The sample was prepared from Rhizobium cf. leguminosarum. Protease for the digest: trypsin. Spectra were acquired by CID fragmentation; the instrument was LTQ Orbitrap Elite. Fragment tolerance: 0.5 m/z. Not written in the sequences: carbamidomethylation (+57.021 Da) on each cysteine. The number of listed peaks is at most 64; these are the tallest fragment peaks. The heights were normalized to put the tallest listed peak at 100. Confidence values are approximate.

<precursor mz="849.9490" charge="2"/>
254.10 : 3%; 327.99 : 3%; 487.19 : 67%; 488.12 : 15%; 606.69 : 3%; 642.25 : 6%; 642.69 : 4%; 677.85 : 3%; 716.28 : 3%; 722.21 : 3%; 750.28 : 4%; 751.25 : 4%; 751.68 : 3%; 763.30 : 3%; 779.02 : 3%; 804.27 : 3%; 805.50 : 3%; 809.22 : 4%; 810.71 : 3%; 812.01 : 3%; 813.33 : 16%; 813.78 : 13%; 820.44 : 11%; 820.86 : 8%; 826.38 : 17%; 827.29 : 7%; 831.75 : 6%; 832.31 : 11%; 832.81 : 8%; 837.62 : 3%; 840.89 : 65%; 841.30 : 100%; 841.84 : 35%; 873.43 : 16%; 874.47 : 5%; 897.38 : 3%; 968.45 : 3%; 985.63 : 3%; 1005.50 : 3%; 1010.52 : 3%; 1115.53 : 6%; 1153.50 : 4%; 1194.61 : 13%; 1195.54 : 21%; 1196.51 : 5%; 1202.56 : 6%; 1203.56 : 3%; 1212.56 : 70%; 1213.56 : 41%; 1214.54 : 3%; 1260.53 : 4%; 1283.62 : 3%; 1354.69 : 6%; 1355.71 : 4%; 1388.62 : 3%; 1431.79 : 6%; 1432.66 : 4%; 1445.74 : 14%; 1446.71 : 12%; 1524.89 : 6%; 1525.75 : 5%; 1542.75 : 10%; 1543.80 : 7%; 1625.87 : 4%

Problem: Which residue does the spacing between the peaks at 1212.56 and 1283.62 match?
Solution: The peaks are 71.06 apart, matching alanine (A) with residue mass 71.04.

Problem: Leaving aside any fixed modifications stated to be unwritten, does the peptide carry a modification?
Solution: No, none to report.

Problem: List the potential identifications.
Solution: RPGWSLEALSDAALGR
Confidence in the match: 99%

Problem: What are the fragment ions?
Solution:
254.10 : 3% b2; 327.99 : 3% ?; 487.19 : 67% y5; 488.12 : 15% y5 iso1; 606.69 : 3% ?; 642.25 : 6% ?; 642.69 : 4% ?; 677.85 : 3% ?; 716.28 : 3% ?; 722.21 : 3% ?; 750.28 : 4% ?; 751.25 : 4% ?; 751.68 : 3% ?; 763.30 : 3% ?; 779.02 : 3% ?; 804.27 : 3% ?; 805.50 : 3% ?; 809.22 : 4% b7-NH3; 810.71 : 3% ?; 812.01 : 3% ?; 813.33 : 16% ?; 813.78 : 13% ?; 820.44 : 11% ?; 820.86 : 8% ?; 826.38 : 17% b7; 827.29 : 7% b7 iso1; 831.75 : 6% ?; 832.31 : 11% ?; 832.81 : 8% ?; 837.62 : 3% ?; 840.89 : 65% ?; 841.30 : 100% prec-H2O++; 841.84 : 35% ?; 873.43 : 16% y9; 874.47 : 5% y9 iso1; 897.38 : 3% b8; 968.45 : 3% ?; 985.63 : 3% ?; 1005.50 : 3% ?; 1010.52 : 3% b9; 1115.53 : 6% y11; 1153.50 : 4% ?; 1194.61 : 13% b11-H2O; 1195.54 : 21% b11-NH3; 1196.51 : 5% b11-NH3 iso1; 1202.56 : 6% y12; 1203.56 : 3% y12 iso1; 1212.56 : 70% b11; 1213.56 : 41% b11 iso1; 1214.54 : 3% ?; 1260.53 : 4% ?; 1283.62 : 3% b12; 1354.69 : 6% b13; 1355.71 : 4% b13 iso1; 1388.62 : 3% y13; 1431.79 : 6% ?; 1432.66 : 4% ?; 1445.74 : 14% y14; 1446.71 : 12% y14 iso1; 1524.89 : 6% ?; 1525.75 : 5% ?; 1542.75 : 10% y15; 1543.80 : 7% y15 iso1; 1625.87 : 4% ?

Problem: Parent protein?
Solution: phosphoserine transaminase (A4A59_34445, A0A154I9F8, Rhizobium leguminosarum), residues 24 to 39 (shared; other genes: 18).